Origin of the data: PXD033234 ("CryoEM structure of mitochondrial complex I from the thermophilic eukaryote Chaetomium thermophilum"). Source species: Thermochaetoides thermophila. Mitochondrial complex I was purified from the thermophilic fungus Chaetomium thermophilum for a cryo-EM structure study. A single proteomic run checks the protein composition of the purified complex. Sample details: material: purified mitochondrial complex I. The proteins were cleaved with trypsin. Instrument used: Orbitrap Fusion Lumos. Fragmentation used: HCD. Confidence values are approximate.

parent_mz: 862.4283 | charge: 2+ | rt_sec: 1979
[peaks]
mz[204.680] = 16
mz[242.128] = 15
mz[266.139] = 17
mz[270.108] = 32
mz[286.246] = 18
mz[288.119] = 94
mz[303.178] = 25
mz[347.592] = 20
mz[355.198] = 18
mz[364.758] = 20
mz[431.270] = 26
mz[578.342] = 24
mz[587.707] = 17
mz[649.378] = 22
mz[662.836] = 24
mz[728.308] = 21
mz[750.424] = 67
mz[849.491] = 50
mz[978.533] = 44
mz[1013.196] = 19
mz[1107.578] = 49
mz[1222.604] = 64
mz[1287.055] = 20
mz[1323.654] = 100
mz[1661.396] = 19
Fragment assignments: y2 +QR = 303.18, y3 +K = 431.27, y4 +F = 578.34, y5 +A = 649.38, y6 +T = 750.42, y7 +V = 849.49, y8 +E = 978.53, y9 +E = 1107.58, y10 +D = 1222.60, y11 +T = 1323.65, b3 +ADT = 288.12, b3-H2O = 270.11, b7-H2O = 728.31
Likeliest peptide: ADTLTDEEVTAFKQR
Conf.: 0.99
Mods: none
Elemental formula: C73H118N20O28
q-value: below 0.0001
Protein: Septin-like protein (CTHT_0032480, G0S572)
Taxon: Chaetomium thermophilum
Neutral mass: 1722.842 Da
Order not fixed by the main ion series: A1-T3, Q14-R15